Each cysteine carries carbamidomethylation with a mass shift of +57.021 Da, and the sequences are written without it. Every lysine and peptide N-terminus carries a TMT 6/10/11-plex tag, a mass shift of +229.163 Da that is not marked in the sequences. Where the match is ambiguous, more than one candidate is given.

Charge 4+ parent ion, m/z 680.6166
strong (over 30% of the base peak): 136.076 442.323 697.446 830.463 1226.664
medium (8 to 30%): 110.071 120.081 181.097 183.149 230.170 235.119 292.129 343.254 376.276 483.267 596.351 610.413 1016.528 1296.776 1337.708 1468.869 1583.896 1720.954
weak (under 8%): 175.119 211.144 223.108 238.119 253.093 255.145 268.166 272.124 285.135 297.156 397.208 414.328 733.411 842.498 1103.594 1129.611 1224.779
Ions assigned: {"136.076": "immonium Y", "830.463": "y7", "1226.664": "y11", "442.323": "b2", "697.446": "b5", "483.267": "y4", "110.071": "immonium H", "230.170": "whole tag", "343.254": "b1", "1016.528": "y9", "610.413": "b4", "1337.708": "y12-NH3", "183.149": "PL-CO internal", "292.129": "YQ internal", "235.119": "PH internal", "596.351": "y5", "397.208": "PLGE internal", "1103.594": "b9", "1129.611": "y10", "272.124": "DGV internal", "842.498": "b6-H2O", "255.145": "y2-NH3", "733.411": "y6", "211.144": "PL internal", "268.166": "VPA internal", "414.328": "a2", "175.119": "y1"}
Candidate: LVPASYADGVYQPLGEPHLPNPR
Match probability: 0.99
Modifications: only the fixed ones
Precursor error: +1.5 ppm
From protein: Dual oxidase 1 (DUOX1, Q9NRD9)
Residues: 54-76
Observed mass: 2718.437 Da
Residues the ladder does not order: P3-A4, Y6-G9, V10-Q12, G15-E16, P20-P22

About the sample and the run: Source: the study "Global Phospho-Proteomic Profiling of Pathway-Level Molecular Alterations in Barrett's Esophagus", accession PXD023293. The biological material was derived from Homo sapiens. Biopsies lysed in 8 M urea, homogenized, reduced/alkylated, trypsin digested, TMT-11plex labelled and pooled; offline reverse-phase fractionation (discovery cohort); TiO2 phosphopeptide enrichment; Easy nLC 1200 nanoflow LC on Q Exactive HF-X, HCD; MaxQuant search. Sample conditions: material: esophageal biopsy; multiplexed: Barrett's esophagus, paired adjacent normal and non-Barrett's control biopsies. Protein cleavage by trypsin. Acquisition was done on Q Exactive HF-X. Note that fragments of known charge are reported as if singly charged.